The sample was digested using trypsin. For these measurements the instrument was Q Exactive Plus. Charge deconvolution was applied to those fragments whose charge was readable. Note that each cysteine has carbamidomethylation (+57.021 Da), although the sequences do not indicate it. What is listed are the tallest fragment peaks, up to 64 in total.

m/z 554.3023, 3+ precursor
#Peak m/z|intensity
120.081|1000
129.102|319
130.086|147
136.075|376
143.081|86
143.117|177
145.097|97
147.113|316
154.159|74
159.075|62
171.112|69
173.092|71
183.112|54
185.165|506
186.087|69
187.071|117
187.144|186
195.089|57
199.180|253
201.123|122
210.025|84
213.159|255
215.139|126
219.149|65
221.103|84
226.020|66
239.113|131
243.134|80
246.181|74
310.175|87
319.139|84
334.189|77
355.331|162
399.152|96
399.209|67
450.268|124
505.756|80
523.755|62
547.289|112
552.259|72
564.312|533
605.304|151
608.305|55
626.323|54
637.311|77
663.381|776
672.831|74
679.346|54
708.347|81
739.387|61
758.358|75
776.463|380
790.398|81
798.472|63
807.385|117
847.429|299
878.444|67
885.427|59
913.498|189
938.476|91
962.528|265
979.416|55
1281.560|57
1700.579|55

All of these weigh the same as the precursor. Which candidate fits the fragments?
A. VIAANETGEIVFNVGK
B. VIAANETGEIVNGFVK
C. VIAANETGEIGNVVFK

Which one? B, VIAANETGEIVNGFVK. b and y ion matches: 7 for A, 9 for B and 6 for C.

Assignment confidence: 0.99
Fragment annotation:
mz,ion
120.08,Imm-F
663.38,y6
564.31,y5
185.17,a2
776.46,y7
129.10,y1-H2O
147.11,y1
962.53,y9
213.16,b2
130.09,y1-NH3
215.14,EI-CO internal
450.27,y4
187.07,GE internal
547.29,y5-NH3
143.08,AA internal
319.14,NGF internal
243.13,EI internal
246.18,y2
186.09,AN internal
159.08,TG internal
885.43,b9